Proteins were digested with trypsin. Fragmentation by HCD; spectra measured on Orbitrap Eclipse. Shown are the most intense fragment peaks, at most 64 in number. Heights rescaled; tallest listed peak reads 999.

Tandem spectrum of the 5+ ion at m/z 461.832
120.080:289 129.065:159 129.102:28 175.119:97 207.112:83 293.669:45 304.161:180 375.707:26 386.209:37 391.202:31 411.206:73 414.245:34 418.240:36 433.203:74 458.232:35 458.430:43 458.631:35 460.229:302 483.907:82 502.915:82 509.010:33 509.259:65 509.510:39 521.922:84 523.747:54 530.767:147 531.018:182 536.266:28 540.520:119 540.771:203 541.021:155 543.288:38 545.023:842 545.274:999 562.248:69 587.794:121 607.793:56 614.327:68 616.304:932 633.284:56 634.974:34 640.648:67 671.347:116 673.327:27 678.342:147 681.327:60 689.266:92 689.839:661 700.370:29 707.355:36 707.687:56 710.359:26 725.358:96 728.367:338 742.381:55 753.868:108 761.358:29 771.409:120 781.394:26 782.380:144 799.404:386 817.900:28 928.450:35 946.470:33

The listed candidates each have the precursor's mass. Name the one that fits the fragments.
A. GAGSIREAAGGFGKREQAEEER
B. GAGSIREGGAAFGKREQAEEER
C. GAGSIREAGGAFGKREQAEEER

C

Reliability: near certain
Assigned peaks: 120.08 (imm F); 129.07 (b2); 175.12 (y1); 304.16 (y2); 391.20 (b9-H2O 2+); 411.21 (y10 3+); 414.25 (int. KRE); 433.20 (y3); 458.23 (p-H2O 5+); 458.43 (p-NH3 5+); 458.63 (p-NH3 5+ iso1); 460.23 (y11 3+); 483.91 (y12 3+); 502.92 (y13 3+); 521.92 (y14 3+); 523.75 (y8 2+); 562.25 (y4); 587.79 (y9 2+); 607.79 (y10-NH3 2+); 616.30 (y10 2+); 633.28 (y5); 640.65 (y17 3+); 671.35 (b7); 678.34 (y18 3+); 681.33 (y11-NH3 2+); 689.84 (y11 2+); 707.36 (y19 3+); 707.69 (y19 3+ iso1); 725.36 (y12 2+); 742.38 (b8); 753.87 (y13 2+); 771.41 (a9); 781.39 (b9-H2O); 782.38 (y14 2+); 799.40 (b9); 817.90 (y15 2+); 928.45 (b19-NH3 2+)